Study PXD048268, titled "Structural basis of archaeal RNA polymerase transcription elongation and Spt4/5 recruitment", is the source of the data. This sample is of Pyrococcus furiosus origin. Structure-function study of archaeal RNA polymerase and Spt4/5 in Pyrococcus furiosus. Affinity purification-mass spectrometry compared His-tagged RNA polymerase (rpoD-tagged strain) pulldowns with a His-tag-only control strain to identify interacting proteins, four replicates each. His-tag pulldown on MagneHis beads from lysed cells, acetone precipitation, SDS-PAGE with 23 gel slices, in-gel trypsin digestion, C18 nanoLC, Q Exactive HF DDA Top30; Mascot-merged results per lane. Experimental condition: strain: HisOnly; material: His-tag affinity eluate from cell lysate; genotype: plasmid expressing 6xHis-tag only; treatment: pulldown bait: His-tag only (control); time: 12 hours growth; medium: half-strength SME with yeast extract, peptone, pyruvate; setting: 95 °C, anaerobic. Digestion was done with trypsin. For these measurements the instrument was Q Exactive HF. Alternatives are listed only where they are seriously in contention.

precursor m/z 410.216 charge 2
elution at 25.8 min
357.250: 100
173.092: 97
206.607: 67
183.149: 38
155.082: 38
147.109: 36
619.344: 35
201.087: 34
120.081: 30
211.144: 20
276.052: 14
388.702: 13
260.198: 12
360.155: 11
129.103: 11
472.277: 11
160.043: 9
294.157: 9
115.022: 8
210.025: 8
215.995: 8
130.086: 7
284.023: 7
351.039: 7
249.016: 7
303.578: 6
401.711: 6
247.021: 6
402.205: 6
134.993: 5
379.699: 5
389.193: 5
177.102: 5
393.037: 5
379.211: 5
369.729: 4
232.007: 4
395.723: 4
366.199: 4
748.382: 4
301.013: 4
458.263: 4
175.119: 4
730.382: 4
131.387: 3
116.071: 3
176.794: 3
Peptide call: AEFDPIK
How sure: firm
Modifications: none
Bonds covered: 5 of 6
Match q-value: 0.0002
Source protein: Thermostable carboxypeptidase 1 (PF0456, Q8U3L0)
Organism: Pyrococcus furiosus
Labelled peaks: 120.081 -> Imm-F, 129.103 -> y1-H2O, 130.086 -> y1-NH3, 173.092 -> a2, 183.149 -> internal PI-CO, 201.087 -> b2, 211.144 -> internal PI, 260.198 -> y2, 357.250 -> y3, 360.155 -> internal FDP, 472.277 -> y4, 619.344 -> y5, 730.382 -> y6-H2O, 748.382 -> y6